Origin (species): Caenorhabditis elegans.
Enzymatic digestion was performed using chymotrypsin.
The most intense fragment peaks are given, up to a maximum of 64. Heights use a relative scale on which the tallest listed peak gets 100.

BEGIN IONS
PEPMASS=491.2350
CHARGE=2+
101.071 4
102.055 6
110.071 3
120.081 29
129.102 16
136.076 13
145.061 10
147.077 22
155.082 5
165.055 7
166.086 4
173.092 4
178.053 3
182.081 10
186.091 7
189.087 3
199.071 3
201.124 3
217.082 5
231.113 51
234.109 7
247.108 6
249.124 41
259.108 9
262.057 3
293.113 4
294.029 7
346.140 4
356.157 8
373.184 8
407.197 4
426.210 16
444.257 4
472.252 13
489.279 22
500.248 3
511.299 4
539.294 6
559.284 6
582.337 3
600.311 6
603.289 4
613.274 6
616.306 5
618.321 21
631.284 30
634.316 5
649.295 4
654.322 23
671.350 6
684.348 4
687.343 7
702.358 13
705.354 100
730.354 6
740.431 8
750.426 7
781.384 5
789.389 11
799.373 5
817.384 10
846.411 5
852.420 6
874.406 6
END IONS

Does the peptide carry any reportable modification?
The answer is no.

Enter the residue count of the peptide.
It has 9 residues.

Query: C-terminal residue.
Alanine (A)

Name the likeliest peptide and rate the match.
1. EFSERVSGA	confident, 99%

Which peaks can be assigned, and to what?
y7 = 705.354, a2 = 249.124, b5-H2O = 631.284, immonium F = 120.081, y2 = 147.077, y5 = 489.279, y6 = 618.321, y5-NH3 = 472.252, b7-H2O = 817.384, int SG = 145.061, b2-H2O = 259.108, int SER = 373.184, y3 = 234.109, y7-H2O = 687.343, y8 = 852.420, b8-H2O = 874.406, a1 = 102.055, y6-H2O = 600.311, b6-H2O = 730.354, int SE = 217.082, b5 = 649.295, b3-H2O = 346.140, int SE-CO = 189.087, int SE-H2O = 199.071

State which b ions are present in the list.
b5.

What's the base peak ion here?
The ion y7 gives the peak at m/z 705.354; it corresponds to the last 7 residues (SERVSGA), charge 1+.

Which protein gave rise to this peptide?
Probable NADH dehydrogenase [ubiquinone] iron-sulfur protein 2, mitochondrial (gas-1, Q93873), residues 231 to 239 (not unique: other genes encoding it, 1).

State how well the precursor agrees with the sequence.
Taking 491.2354 as the calculated m/z, the error equals -0.9 ppm.